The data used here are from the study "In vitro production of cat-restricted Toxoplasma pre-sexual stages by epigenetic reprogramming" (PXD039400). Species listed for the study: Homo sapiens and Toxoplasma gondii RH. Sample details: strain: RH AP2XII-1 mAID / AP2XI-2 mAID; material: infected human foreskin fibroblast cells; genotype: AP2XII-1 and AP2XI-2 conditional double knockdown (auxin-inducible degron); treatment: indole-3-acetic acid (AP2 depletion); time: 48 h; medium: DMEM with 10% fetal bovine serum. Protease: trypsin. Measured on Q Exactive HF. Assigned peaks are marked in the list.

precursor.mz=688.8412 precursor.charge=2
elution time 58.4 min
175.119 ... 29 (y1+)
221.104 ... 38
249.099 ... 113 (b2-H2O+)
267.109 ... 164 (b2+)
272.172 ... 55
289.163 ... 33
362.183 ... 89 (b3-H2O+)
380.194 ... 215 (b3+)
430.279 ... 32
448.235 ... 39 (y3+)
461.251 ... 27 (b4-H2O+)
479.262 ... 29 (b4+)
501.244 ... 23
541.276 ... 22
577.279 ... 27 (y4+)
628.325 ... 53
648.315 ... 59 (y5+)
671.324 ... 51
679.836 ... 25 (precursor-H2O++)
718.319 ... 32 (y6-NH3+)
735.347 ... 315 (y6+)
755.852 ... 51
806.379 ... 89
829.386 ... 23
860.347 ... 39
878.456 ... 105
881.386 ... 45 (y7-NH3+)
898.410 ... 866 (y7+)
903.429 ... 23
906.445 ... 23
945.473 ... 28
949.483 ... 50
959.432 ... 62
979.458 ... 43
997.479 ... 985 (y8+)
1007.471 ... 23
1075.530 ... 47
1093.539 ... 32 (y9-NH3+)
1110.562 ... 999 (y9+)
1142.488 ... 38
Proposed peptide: EHLVYSAEC(+57.02)LR
How sure: very likely, 90%
Precursor mass error: +9.0 ppm; Bond coverage: 8 of 10; Protein match: Mitochondrial-processing peptidase alpha subunit, putative (BN1205_046660, B9PUJ6); Protein's organism: Toxoplasma gondii; Residues whose order the peaks leave open: E1-H2, C9-L10